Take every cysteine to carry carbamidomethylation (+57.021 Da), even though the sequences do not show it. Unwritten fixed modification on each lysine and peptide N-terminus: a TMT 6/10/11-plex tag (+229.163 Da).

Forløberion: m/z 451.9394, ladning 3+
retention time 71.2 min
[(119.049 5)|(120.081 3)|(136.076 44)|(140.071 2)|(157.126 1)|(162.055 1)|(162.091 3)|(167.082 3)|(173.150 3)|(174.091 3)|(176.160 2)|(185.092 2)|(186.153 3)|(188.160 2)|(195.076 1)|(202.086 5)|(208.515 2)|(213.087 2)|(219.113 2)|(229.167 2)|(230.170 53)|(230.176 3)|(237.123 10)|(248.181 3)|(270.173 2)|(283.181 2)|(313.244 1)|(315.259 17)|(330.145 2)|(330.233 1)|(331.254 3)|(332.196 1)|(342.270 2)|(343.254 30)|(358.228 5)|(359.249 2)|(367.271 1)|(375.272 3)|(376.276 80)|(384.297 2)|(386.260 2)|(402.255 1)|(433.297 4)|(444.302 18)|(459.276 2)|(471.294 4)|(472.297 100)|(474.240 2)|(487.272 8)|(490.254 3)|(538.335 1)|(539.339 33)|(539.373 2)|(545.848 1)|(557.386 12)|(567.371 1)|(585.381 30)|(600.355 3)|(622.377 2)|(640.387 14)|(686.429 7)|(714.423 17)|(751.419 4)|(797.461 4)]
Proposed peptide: IELETYK (very strong)
Modifications: only the fixed ones
Monoisotopic mass: 1352.7957 Da
Matched intensity: 80%
Protein: Coiled-coil domain-containing protein 6 (CCDC6, Q16204)
Organism: Homo sapiens
Assigned peaks: Y immonium (136.076) | intact tag (230.170) | y2++ (270.173) | a1 (315.259) | b1 (343.254) | y1-NH3 (359.249) | y1 (376.276) | a2 (444.302) | b2 (472.297) | y2 (539.339) | a3 (557.386) | b3-H2O (567.371) | b3 (585.381) | y3-H2O (622.377) | y3 (640.387) | a4 (686.429) | b4 (714.423) | y4-H2O (751.419) | b5-H2O (797.461)

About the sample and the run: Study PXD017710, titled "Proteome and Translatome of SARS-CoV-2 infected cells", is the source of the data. Sample origin: Homo sapiens. Human cells were infected with SARS-CoV-2 and their proteome and translatome were profiled at 2, 6, 10 and 24 hours after infection. Samples were multiplexed with TMT labelling, with a bridge channel of control sample, and the pooled multiplex was fractionated by high-pH reversed-phase chromatography. Sample details: run type: fraction series; material: cells; fraction: 4. For digestion, trypsin was used. For these measurements the instrument was Q Exactive HF and fragmentation was done by HCD.